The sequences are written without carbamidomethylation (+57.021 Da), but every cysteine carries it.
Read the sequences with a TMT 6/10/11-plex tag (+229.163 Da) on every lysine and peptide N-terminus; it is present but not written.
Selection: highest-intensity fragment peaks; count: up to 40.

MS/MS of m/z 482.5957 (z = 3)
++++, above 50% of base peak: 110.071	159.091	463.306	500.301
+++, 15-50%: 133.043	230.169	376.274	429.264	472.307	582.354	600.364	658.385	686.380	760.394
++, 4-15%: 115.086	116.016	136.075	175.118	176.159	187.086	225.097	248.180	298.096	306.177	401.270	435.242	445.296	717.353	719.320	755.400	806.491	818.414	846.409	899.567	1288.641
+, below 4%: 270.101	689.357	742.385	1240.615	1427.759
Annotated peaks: y1 +K 376.274, y2 +S 463.306, y3 +H 600.364, y4 +C 760.394, b2 +AQ 429.264, b3 +A 500.301, b4 +W 686.380, b5 +C 846.409, y2-H2O 445.296, y3-H2O 582.354, y4-H2O 742.385, a2 401.270, a3 472.307, a4 658.385, a5 818.414, int(HS) 225.097, int(CH-CO) 270.101, int(CH) 298.096, Imm-H 110.071, Imm-C(cam) 133.043, Imm-W 159.091, whole tag 230.169
Sequence: AQAWCHSK (confidence 99%)
PTMs: only the fixed ones
Elemental formula: C58[13C]8H102N16[15N]2O16S
Share of listed intensity explained: 86%
Organism: Nematostella vectensis
Measured neutral mass: 1444.765 Da
Order not fixed by the main ion series: A1-Q2

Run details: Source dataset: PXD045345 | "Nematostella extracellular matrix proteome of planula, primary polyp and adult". The sample derives from Nematostella vectensis. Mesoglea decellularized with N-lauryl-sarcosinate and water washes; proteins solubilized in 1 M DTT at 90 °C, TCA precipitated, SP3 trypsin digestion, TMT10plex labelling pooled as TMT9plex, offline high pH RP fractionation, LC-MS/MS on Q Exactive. Enzymatic digestion was performed using trypsin. Measured on Q Exactive.